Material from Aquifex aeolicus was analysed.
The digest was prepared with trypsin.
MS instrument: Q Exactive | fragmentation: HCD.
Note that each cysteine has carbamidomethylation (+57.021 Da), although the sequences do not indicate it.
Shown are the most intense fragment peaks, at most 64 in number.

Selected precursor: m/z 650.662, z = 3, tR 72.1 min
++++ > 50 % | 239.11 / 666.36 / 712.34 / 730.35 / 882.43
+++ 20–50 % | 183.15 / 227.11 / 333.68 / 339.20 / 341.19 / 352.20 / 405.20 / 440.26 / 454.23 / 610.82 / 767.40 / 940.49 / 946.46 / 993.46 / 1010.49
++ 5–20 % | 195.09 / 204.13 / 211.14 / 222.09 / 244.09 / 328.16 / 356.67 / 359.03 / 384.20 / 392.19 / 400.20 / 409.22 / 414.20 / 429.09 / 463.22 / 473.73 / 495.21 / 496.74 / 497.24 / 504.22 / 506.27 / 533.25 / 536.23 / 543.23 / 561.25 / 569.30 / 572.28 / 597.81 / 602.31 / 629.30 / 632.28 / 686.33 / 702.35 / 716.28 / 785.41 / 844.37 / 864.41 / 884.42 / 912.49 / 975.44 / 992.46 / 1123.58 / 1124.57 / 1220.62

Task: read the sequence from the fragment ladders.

Precursor m/z = 650.662, charge = 3+, neutral mass = 1948.964 Da.

Take water plus a proton (19.018) as the start and read the y series from the C-terminus:
y2 204.13: +185.11 = a gap, perhaps G + K
y3 341.19: +137.06 = H
y4 440.26: +99.07 = V
y5 569.30: +129.04 = E
y6 666.36: +97.06 = P
y7 767.40: +101.04 = T
y8 882.43: +115.03 = D
y9 1010.49: +128.06 = Q
y11 1220.62: +210.13 = a gap, perhaps L/I + P
The gap from the last y ion to the whole peptide (MH+) is 729.35, which corresponds to residues left unassigned

Start at 1.007 (a proton) and follow the b series from the N-terminus:
b2 239.11: +238.10 = a gap, perhaps H + T
b3 352.20: +113.09 = L/I
b4 409.22: +57.02 = G
b5 572.28: +163.06 = Y
b6 629.30: +57.02 = G
b7 730.35: +101.05 = T
b9 940.49: +210.14 = a gap, perhaps L/I + P

The steps fix [gap 238.10]LGYGT[gap 210.14]QDTPEVH[gap 185.11], where a mass stands for residues that they leave open. L stands for leucine or isoleucine, which have the same mass.

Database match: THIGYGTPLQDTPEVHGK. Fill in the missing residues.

238.10 Da is TH, whose residues add up to 238.107.
210.14 Da is PL, whose residues add up to 210.137.
185.11 Da is GK, whose residues add up to 185.116.
The whole peptide comes to 1948.964 Da, against 1948.964 measured.

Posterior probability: 0.99
Peak identities: 204.13 y2 | 341.19 y3 | 440.26 y4 | 569.30 y5 | 666.36 y6 | 333.68 y6 2+ | 767.40 y7 | 384.20 y7 2+ | 882.43 y8 | 1010.49 y9 | 1220.62 y11 | 610.82 y11 2+ | 239.11 b2 | 352.20 b3 | 409.22 b4 | 572.28 b5 | 629.30 b6 | 730.35 b7 | 414.20 b8 2+ | 940.49 b9 | 993.46 y9-NH3 | 496.74 y9-H2O 2+ | 497.24 y9-NH3 2+ | 602.31 y11-NH3 2+ | 712.34 b7-H2O | 356.67 b7-H2O 2+ | 405.20 b8-H2O 2+ | 912.49 a9 | 183.15 internal PL-CO | 195.09 internal HG | 211.14 internal PL | 244.09 internal QD | 339.20 internal PLQ | 454.23 internal PLQD